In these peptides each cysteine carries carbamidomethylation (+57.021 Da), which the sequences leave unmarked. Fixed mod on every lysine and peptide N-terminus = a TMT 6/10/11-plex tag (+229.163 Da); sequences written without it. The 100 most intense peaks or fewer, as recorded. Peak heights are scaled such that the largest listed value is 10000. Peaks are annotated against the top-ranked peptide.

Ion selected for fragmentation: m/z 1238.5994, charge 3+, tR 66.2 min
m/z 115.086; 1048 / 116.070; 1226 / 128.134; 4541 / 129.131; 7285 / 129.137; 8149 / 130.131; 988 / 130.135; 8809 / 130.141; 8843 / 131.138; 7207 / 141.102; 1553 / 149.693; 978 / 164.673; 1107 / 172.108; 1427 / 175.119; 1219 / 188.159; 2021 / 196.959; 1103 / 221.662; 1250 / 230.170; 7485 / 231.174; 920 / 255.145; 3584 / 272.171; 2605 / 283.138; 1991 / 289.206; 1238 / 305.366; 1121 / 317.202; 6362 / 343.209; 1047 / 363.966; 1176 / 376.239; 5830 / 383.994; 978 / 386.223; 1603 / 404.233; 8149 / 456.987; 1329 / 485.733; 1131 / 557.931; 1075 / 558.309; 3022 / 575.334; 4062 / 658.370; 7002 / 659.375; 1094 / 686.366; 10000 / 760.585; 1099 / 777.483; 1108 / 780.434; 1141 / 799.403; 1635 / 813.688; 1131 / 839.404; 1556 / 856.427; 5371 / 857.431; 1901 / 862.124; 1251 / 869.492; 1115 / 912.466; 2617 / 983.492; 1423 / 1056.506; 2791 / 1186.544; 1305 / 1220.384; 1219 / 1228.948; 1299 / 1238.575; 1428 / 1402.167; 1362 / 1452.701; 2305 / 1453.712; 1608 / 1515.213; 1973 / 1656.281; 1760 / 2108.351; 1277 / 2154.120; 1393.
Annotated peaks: 175.119 y1 +R, 272.171 y2 +P, 343.209 y3 +A, 172.108 y3^2, 799.403 y8, 856.427 y9 +G, 1056.506 y11 +AE, 1452.701 y15, 317.202 b1 +S, 404.233 b2 +S, 558.309 b4 +PG, 686.366 b5 +Q, 912.466 b7 +PE, 983.492 b8 +A, 255.145 y2-NH3, 839.404 y9-NH3, 386.223 b2-H2O, 289.206 a1, 376.239 a2, 658.370 a5, 283.138 int. PGQ, 230.170 cleaved tag, 128.134 tag reporter, 129.131 tag reporter, 129.137 tag reporter, 130.131 tag reporter, 130.135 tag reporter, 130.141 tag reporter, 131.138 tag reporter, 231.174 cleaved tag+i, 659.375 a5+i, 857.431 y9+i, 1453.712 y15+i
Candidate peptides:
1. SSPGQPEAGPEGAQERPSQAAPAVEAEGPGSSQAPR (90%)
PTMs: only the fixed ones; Precursor error: -3.1 ppm; Share of listed intensity explained: 76%; Cleavages seen: 13 of 35; Protein match: Alpha-taxilin (TXLNA, P40222); Taxon: Homo sapiens; Order taken from the database: P3-G4, P6-E7, G9-A21, P22-E25, A26-E27, P29-Q33

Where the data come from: The specimen is from Homo sapiens. Experimental condition: strain: KKU-100; material: biliary tract cancer cells; extract: whole proteome. The peptides come from proteins digested with trypsin. Measurements were performed with Q Exactive as the instrument.